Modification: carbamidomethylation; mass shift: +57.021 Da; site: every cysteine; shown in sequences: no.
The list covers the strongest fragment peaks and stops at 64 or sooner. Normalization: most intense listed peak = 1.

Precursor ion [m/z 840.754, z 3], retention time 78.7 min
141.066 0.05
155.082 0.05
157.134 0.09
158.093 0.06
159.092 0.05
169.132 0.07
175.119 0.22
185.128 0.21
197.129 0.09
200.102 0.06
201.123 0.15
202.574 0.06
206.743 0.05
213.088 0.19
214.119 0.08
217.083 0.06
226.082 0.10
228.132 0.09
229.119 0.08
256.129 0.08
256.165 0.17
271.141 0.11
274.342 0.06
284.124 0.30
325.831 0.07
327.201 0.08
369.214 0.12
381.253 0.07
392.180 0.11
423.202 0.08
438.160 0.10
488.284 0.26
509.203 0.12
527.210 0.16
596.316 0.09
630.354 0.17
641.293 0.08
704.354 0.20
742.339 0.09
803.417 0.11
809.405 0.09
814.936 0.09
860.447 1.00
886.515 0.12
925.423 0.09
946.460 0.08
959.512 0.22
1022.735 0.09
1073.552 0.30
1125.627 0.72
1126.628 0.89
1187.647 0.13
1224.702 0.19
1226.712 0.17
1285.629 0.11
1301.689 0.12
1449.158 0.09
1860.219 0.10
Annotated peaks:
- y1-NH3, 158.093
- y1, 175.119
- b2-H2O, 226.082
- VGV internal, 256.165
- NVG internal, 271.141
- PDA internal, 284.124
- INV internal, 327.201
- YID internal, 392.180
- b4-H2O, 438.160
- y4, 488.284
- b5-H2O, 509.203
- b5, 527.210
- y6, 704.354
- y7, 803.417
- y8, 860.447
- b9-H2O, 925.423
- y9, 959.512
- y10, 1073.552
- y12, 1301.689
Top candidate: ENPDAITTTYIDINVGVTDEIAR (0.90)
Explained intensity: 42%
Backbone bonds with an ion: 9 of 22
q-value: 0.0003
Protein: Succinate--CoA ligase [ADP-forming] subunit beta, mitochondrial (MMYC01_200763, A0A175WI77)
Taxon: Madurella mycetomatis
Observed mass: 2519.240 Da
Residues the ladder does not order: E1-A5, I6-I11, D12-I13, T18-D19, E20-A22

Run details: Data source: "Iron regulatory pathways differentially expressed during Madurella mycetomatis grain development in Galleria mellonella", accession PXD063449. Source organism: Madurella mycetomatis. Recorded for this sample: strain: MM55; material: mycelia; treatment: iron limitation; time: 7 days; medium: iron-deplete yeast nitrogen base with glucose and glutamine, pH 6.5; extract: SDS lysate, FASP tryptic digest. Proteolytic enzyme: trypsin. Tandem mass spectra were obtained on Q Exactive by means of HCD fragmentation.